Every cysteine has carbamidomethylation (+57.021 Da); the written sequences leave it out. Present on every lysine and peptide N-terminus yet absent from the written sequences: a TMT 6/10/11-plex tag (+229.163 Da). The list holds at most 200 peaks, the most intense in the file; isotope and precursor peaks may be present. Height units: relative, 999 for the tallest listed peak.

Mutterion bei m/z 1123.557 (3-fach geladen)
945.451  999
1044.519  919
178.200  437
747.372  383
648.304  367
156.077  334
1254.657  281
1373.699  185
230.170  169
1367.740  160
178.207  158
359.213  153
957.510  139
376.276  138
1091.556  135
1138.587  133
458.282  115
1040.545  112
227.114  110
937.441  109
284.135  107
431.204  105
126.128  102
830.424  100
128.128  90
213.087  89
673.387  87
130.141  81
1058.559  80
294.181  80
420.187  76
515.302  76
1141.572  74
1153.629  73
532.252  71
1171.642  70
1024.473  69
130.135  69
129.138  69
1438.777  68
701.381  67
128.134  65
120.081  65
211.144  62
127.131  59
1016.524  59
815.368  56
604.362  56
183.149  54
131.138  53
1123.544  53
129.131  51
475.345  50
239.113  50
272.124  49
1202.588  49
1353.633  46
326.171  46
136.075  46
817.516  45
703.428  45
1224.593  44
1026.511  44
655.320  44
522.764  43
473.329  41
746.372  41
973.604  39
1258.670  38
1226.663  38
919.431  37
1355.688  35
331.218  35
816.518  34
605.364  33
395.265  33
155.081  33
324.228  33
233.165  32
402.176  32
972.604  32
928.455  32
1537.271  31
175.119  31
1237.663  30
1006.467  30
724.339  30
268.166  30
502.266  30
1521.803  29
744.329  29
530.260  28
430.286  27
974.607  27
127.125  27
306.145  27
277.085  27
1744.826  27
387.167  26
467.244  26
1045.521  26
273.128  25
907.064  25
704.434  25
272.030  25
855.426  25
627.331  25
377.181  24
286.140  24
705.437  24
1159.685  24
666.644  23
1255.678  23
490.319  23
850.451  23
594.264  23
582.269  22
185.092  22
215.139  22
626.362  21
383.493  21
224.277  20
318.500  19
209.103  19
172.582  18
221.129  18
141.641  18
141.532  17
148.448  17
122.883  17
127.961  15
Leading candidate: SSEDVPLTISDPDLGFLETVSPGYSIHTY, high
Modifications: only the fixed ones; Formula: C149[13C]4H231N32[15N]O52; Calculated monoisotopic mass: 3367.6550 Da; Explained intensity: 30%; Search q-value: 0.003; From protein: Lysosomal acid glucosylceramidase (Gba1, P17439); Organism: Mus musculus; Termini: one end was not made by the enzyme; Order not shown by the fragments: S1-D4, P6-L7, P12-L17, T19-V20, P22-I26, H27-Y29
Fragment assignments: {"120.081": "imm F", "126.128": "reporter", "127.125": "reporter", "127.131": "reporter", "128.128": "reporter", "128.134": "reporter", "129.131": "reporter", "129.138": "reporter", "130.135": "reporter", "130.141": "reporter", "131.138": "reporter", "136.075": "imm Y", "230.170": "intact tag", "286.140": "internal-DLG", "326.171": "internal-PDL", "402.176": "y3-H2O", "420.187": "y3", "530.260": "internal-PDLGF", "627.331": "internal-PLTISD", "648.304": "b4", "655.320": "internal-PGYSIH", "747.372": "b5", "919.431": "y8-H2O", "937.441": "y8", "957.510": "b7", "1006.467": "y9-H2O", "1024.473": "y9", "1040.545": "b8-H2O", "1058.559": "b8", "1153.629": "b9-H2O", "1171.642": "b9", "1224.593": "y11", "1258.670": "b10", "1353.633": "y12", "1355.688": "b11-H2O", "1373.699": "b11"}

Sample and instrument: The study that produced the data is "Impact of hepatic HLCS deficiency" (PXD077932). Organism of origin: Mus musculus. Sample details: run type: fraction series; material: liver; genotype: Hlcs floxed; time: 24 h fasted; tmt mix: eGFP-injected control and iCre-injected Hlcs liver knockout; fraction: 14. Digestion of the proteins employed trypsin. Mass spectrometer Orbitrap Fusion Lumos, fragmentation HCD.